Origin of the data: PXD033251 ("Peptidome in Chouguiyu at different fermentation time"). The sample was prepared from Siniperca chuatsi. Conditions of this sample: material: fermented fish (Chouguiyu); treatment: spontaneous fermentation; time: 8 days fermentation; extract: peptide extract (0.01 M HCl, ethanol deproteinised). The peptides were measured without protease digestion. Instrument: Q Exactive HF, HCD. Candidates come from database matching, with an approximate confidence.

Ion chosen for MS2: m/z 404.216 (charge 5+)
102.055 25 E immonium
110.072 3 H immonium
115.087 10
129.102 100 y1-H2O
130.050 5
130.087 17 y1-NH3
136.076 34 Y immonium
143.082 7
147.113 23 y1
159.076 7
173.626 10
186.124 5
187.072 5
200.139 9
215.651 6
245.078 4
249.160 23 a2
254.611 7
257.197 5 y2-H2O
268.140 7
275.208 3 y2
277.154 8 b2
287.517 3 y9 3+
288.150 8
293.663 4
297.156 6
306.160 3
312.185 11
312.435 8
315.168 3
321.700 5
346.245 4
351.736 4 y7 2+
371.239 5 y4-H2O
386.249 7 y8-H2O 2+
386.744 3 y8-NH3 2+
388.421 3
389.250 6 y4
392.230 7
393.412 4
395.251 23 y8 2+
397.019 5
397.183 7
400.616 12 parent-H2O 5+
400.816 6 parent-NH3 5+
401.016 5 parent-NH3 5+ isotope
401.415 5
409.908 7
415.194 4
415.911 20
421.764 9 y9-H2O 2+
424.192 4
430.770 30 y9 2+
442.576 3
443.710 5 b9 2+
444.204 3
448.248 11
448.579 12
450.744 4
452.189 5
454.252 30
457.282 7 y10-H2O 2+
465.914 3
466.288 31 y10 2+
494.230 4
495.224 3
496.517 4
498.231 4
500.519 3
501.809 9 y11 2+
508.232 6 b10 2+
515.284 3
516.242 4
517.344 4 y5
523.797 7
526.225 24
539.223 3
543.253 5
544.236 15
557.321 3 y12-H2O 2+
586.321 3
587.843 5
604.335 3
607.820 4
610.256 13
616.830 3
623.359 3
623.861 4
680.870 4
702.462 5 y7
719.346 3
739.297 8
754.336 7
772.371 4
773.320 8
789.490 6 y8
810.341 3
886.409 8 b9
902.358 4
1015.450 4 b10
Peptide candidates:
1. LYASHGAADEAAASGKKGGKK, almost certain
PTMs: none
Formula: C86H141N27O29
Theoretical neutral mass: 2016.0389 Da
Backbone bonds with an ion: 11 of 20
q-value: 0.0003
Observed mass: 2016.044 Da